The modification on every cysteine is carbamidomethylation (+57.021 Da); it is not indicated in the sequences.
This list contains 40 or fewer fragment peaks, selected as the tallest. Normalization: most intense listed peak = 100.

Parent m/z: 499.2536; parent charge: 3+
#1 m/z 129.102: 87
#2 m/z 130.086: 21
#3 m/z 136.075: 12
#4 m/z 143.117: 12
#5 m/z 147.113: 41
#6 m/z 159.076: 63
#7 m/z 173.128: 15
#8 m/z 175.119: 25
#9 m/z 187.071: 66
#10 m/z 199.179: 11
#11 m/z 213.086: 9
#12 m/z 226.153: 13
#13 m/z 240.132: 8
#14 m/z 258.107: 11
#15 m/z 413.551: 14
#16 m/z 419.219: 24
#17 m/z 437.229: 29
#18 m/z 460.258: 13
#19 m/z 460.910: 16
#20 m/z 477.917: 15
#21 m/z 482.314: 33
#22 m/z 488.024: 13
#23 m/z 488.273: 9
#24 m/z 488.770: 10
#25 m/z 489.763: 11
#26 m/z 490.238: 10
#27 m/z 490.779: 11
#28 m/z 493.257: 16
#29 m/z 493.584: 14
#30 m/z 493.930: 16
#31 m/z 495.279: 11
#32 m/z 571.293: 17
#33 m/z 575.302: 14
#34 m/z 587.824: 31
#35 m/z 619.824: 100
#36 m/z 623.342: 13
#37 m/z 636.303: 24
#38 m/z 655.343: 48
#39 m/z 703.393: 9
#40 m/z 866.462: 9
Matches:
1. DAAPKM[Oxidation]YKEEGLK (confidence 99%)
Modifications: oxidation on M6
Precursor error: +0.1 ppm
Bond coverage: 8 of 12
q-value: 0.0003
From protein: Solute carrier family 25 member 3 (SLC25A3, Q00325)
Neutral mass: 1494.739 Da
Order taken from the database: K5-M6, E9-L12
Ions assigned:
#1 m/z 129.102: 87 [y1-H2O]
#2 m/z 130.086: 21 [y1-NH3]
#3 m/z 136.075: 12 [Imm-Y]
#4 m/z 143.117: 12 [?]
#5 m/z 147.113: 41 [y1]
#6 m/z 159.076: 63 [a2]
#7 m/z 173.128: 15 [?]
#8 m/z 175.119: 25 [?]
#9 m/z 187.071: 66 [b2]
#10 m/z 199.179: 11 [?]
#11 m/z 213.086: 9 [?]
#12 m/z 226.153: 13 [internal PK]
#13 m/z 240.132: 8 [internal AAP]
#14 m/z 258.107: 11 [b3]
#15 m/z 413.551: 14 [y10+++]
#16 m/z 419.219: 24 [?]
#17 m/z 437.229: 29 [y11+++]
#18 m/z 460.258: 13 [?]
#19 m/z 460.910: 16 [y12+++]
#20 m/z 477.917: 15 [precursor-CH4SO+++]
#21 m/z 482.314: 33 [?]
#22 m/z 488.024: 13 [?]
#23 m/z 488.273: 9 [?]
#24 m/z 488.770: 10 [?]
#25 m/z 489.763: 11 [?]
#26 m/z 490.238: 10 [?]
#27 m/z 490.779: 11 [?]
#28 m/z 493.257: 16 [?]
#29 m/z 493.584: 14 [precursor-NH3+++]
#30 m/z 493.930: 16 [?]
#31 m/z 495.279: 11 [?]
#32 m/z 571.293: 17 [y9++]
#33 m/z 575.302: 14 [y5]
#34 m/z 587.824: 31 [y10-CH4SO++]
#35 m/z 619.824: 100 [y10++]
#36 m/z 623.342: 13 [y11-CH4SO++]
#37 m/z 636.303: 24 [?]
#38 m/z 655.343: 48 [y11++]
#39 m/z 703.393: 9 [y6]
#40 m/z 866.462: 9 [y7]

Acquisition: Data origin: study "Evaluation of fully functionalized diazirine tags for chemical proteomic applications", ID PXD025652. The sample analysed here came from Homo sapiens. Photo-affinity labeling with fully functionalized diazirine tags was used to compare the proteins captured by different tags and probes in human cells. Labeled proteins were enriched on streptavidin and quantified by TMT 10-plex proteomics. Cleavage enzyme: trypsin. Recorded with HCD fragmentation (instrument: Orbitrap Fusion Lumos).